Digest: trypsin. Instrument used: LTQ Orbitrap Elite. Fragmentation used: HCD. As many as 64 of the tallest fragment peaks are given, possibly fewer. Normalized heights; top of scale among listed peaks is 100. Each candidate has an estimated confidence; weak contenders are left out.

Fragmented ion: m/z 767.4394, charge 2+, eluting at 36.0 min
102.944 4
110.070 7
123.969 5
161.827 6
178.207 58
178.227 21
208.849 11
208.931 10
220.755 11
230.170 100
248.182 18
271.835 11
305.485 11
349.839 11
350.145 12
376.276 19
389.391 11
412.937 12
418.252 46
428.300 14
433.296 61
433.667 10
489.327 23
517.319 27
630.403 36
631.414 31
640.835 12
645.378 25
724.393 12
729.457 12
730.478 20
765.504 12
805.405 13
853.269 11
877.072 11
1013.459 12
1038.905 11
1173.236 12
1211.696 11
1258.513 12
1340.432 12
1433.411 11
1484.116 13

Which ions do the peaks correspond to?
y1 +K(tmt) = 376.276, y2 +G = 433.296, y4 +PD = 645.378, y5 +C(cam) = 805.405, b2 +(tmt)-TS = 418.252, b3 +V = 517.319, b4 +L = 630.403, a3 = 489.327, cleaved tag = 230.170

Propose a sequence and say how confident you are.
(tmt)-TSVLVC(cam)PDGK(tmt) (near certain)

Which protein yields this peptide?
Isocitrate dehydrogenase [NADP], mitochondrial (Idh2, P54071), residues 331 to 340.

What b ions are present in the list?
b2, b3 and b4.